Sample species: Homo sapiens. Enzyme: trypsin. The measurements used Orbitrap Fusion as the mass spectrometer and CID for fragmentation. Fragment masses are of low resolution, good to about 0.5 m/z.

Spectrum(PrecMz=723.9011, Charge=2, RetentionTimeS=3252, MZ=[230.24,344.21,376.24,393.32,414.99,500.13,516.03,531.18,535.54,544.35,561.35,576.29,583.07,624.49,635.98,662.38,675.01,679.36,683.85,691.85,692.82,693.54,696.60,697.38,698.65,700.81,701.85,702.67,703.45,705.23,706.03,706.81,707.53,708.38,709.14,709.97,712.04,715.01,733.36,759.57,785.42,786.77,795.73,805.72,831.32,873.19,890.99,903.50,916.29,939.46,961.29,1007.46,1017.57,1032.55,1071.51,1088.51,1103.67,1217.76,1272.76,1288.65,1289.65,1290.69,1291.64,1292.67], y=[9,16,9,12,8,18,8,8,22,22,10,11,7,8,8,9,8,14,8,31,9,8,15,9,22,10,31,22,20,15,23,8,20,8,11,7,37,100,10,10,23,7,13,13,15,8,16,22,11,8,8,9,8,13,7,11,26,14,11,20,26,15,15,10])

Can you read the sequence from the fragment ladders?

The precursor m/z of 723.9011 at charge 2+ translates to a neutral mass of 1445.788 Da.

y ions: C-terminus first, starting mass water plus a proton (19.018):
y 531.18: +512.16 = residues left unassigned
y 662.38: +131.20 = M
y 733.36: +70.98 = A
y 903.50: +170.14 = a gap (could be A + V, or G + L/I, in either order)
y 1032.55: +129.05 = E
y 1103.67: +71.12 = A
Intact peptide (MH+) less the final y ion: 343.12 = N with the terminal +229.16

Reading the b ions from the N-terminus, with a proton (1.007) as the start:
b1 344.21: +343.20 = N with the terminal +229.16
b3 544.35: +200.14 = a gap (could be A + E, or L/I + S, or T + V, in either order)
b5 785.42: +241.07 = a gap (could be L/I + Q, in either order)
b7 1017.57: +232.15 = a gap (could be M + T, in either order)
b8 1088.51: +70.94 = A
b10 1272.76: +184.25 = a gap (could be A + L/I, or P + S, in either order)
Final b -> MH+ less water: 156.02 = R

Across the two ladders, b 1017.57 to the complement of y 531.18: 100.95 = T

That gives [TMT6plex]-NAE<170.14>AMTA<184.25>R; these steps do not settle the rest.

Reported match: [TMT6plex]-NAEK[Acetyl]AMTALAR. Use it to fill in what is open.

K[Acetyl] weighs 170.106, for the gap of 170.14.
LA weighs 184.121, for the gap of 184.25.
The peptide's calculated mass is 1445.786 Da.

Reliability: 0.99
Peak assignments: b1 344.21, y5 531.18, b3 544.35, y6 662.38, precursor-H2O²⁺ 715.01, y7 733.36, b5 785.42, y8 903.50, b7 1017.57, y9 1032.55, b8-NH3 1071.51, b8 1088.51, y10 1103.67, b10 1272.76